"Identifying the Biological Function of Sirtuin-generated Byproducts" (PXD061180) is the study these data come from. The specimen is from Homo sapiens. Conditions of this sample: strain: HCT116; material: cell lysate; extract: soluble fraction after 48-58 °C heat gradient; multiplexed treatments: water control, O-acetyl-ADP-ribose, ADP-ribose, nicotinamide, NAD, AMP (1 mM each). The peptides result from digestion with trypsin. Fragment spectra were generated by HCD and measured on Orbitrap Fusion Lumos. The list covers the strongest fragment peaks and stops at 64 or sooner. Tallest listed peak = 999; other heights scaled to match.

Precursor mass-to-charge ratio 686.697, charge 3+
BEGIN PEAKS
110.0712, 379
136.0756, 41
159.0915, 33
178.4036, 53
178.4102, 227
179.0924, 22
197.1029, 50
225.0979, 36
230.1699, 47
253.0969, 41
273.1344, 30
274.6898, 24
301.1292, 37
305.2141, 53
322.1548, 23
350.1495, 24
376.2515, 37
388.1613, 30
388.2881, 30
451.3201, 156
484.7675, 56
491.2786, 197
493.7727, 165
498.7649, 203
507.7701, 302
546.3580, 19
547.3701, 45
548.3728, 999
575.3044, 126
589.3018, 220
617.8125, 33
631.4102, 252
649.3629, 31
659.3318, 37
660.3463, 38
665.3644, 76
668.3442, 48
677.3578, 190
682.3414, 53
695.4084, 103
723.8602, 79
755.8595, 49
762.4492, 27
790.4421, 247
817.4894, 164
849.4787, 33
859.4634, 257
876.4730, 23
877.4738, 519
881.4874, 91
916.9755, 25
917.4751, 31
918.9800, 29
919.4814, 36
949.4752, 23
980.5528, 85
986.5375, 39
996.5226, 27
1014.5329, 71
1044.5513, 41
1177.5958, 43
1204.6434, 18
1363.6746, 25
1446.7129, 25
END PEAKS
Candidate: [+304.2071]-ADWLSHYWM[+15.9949]PK[+304.2071] (confident)
Monoisotopic mass: 2057.0690 Da
Explained intensity: 81%
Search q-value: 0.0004
Source protein: Asparagine synthetase [glutamine-hydrolyzing] (ASNS, P08243)
Location: 530-540
Organism: Homo sapiens
Ion assignments: y2+ 548.3728, b5+ 877.4738, imm. H 110.0712, b6++ 507.7701, b5-H2O+ 859.4634, y3-CH4SO+ 631.4102, b4+ 790.4421, b7++ 589.3018, b6-H2O++ 498.7649, b2+ 491.2786, b3+ 677.3578, y4-CH4SO+ 817.4894, y1+ 451.3201, y3+ 695.4084, y4+ 881.4874, y5-CH4SO+ 980.5528, prec-CH4SO+++ 665.3644, b6+ 1014.5329, b8++ 682.3414, cleaved tag 305.2141, internal SH-CO 197.1029, b9++ 755.8595, b7+ 1177.5958, imm. Y 136.0756, y5+ 1044.5513, a6+ 986.5375, internal HY 301.1292, b1+ 376.2515, internal SH 225.0979, imm. W 159.0915, a5+ 849.4787, a3+ 649.3629, internal HY-CO 273.1344, internal SHY 388.1613, b6-H2O+ 996.5226, a4+ 762.4492, b9-CH4SO+ 1446.7129, b8+ 1363.6746, internal YW 350.1495, y2++ 274.6898, internal YW-CO 322.1548, y7-CH4SO+ 1204.6434